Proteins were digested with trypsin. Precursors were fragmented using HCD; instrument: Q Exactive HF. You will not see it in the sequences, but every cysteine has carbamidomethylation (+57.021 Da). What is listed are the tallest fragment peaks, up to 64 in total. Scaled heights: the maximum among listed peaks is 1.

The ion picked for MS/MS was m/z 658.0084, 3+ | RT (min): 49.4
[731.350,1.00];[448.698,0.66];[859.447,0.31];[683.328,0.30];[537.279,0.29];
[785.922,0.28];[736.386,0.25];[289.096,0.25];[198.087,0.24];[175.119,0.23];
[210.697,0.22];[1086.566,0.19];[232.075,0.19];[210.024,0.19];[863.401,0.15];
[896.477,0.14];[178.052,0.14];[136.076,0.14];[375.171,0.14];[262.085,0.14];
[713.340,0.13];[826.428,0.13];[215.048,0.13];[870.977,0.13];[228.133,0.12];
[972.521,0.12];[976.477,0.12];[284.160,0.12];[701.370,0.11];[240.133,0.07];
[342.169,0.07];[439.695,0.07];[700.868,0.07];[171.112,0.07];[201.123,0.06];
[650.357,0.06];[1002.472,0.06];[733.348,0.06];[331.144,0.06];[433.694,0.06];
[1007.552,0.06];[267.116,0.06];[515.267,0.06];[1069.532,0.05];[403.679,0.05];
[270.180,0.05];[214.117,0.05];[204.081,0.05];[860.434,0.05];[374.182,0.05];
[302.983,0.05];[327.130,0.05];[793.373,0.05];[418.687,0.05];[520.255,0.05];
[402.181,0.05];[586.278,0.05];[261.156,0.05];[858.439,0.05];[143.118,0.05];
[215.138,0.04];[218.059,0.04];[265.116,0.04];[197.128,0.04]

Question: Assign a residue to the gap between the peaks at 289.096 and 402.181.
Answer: With a residue mass of 113.084, leucine or isoleucine (L/I) matches the gap of 113.085.

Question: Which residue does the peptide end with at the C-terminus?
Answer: R = arginine.

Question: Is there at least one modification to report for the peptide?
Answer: Nope.

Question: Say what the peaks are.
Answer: 175.119 [y1]; 731.350 [y6]; 859.447 [y7]; 972.521 [y8]; 1086.566 [y9]; 700.868 [y12++]; 736.386 [y13++]; 785.922 [y14++]; 870.977 [y16++]; 232.075 [b2]; 289.096 [b3]; 402.181 [b4]; 713.340 [y6-H2O]; 204.081 [a2]; 270.180 [int GLV]; 331.144 [int CGL]; 701.370 [y12++ isotope]

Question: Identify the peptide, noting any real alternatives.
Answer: ACGLVASNLNLKPGECLR (0.99)

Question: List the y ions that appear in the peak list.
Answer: y1, y6, y7, y8, y9, y12, y13, y14 and y16.

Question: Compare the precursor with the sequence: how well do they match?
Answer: The theoretical m/z is 658.0083, which gives an error of +0.2 ppm.

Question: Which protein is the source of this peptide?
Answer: Galectin-1 (LGALS1, P09382), residues 2 to 19.

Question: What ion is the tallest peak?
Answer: Ion y6 is the peak at m/z 731.350: the last 6 residues (PGECLR), charge 1+.